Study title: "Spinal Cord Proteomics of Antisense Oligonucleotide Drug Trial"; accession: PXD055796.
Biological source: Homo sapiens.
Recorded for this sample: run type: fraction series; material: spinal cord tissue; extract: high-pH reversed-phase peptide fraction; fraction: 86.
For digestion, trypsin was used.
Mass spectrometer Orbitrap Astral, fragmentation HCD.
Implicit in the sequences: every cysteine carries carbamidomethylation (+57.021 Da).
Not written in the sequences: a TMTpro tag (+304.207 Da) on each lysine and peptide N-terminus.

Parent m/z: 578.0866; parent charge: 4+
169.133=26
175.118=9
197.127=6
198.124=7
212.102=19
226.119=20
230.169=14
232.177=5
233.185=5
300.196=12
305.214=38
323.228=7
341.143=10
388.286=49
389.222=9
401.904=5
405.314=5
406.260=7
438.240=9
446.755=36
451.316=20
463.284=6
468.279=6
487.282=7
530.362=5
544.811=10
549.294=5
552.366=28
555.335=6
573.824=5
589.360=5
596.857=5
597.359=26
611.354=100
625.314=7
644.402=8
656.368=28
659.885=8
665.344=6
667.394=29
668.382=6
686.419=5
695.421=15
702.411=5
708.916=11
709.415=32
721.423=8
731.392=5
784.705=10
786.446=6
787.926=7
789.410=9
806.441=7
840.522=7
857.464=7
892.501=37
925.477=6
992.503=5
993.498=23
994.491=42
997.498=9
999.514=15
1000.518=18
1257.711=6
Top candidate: TGDPNKPVPQDTK
Confidence: 99%
Molecular formula: C83[13C]21H172N20[15N]6O31 | Monoisotopic mass: 2308.3208 Da | Precursor mass error: -1.5 ppm | Organism: Homo sapiens | Precursor neutral mass: 2308.317 Da | Residues whose order the peaks leave open: D3-N5, P9-Q10
Peak assignments:
ion	m/z
intact tag	305.21
PQD internal	341.14
y4-H2O 2+	389.22
b1	406.26
y5-NH3 2+	438.24
y5 2+	446.76
y1	451.32
b2	463.28
y6-H2O 2+	487.28
y7 2+	544.81
y2	552.37
precursor-NH3 4+	573.82
b6 2+	611.35
PNK internal	644.40
b7 2+	659.89
y3	667.39
b8 2+	709.42
b5	789.41
PNKPV internal	840.52
y5	892.50